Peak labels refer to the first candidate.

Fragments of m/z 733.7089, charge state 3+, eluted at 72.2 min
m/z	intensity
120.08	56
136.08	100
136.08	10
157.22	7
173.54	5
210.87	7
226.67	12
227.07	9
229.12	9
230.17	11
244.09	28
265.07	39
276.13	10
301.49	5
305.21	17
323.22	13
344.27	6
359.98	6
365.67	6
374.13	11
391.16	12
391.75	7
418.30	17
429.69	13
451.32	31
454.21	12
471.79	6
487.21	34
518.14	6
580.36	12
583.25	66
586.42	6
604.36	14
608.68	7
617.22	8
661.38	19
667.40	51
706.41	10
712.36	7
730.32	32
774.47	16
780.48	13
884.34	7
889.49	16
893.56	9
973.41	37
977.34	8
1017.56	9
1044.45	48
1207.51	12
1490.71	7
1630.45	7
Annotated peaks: 451.32: y1 | 580.36: y2 | 667.40: y3 | 780.48: y4 | 893.56: y5 | 454.21: b1 | 583.25: b2 | 730.32: b3 | 973.41: b5 | 1044.45: b6 | 1207.51: b7 | 244.09: int(QD) | 276.13: int(FQ) | 391.16: int(FQD) | 120.08: imm(F) | 136.08: imm(Y) | 305.21: whole tag
Match: [+304.2071]-C[+45.9877]EFQDAYVLLSEK[+304.2071]
Reliability: 99%
Alternative assignments: -
PTMs: a TMTpro tag on the N-terminus, methylthio (MMTS) blocking on C1 and a TMTpro tag on K13 | Precursor mass error: -9.1 ppm | Intensity explained: 59% | Bonds covered: 11 of 12 | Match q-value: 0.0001 | From protein: 60 kDa heat shock protein, mitochondrial (HSPD1, P10809) | Residues: 237-249 | Organism: Homo sapiens | Measured neutral mass: 2198.105 Da | Residues the ladder does not order: Q4-D5

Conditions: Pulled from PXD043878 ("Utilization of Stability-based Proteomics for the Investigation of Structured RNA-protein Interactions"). The sample derives from Homo sapiens. Recorded for this sample: strain: LNCaP; material: nuclear lysate. Digested with trypsin. The measurements used Orbitrap Exploris 480 as the mass spectrometer and HCD for fragmentation.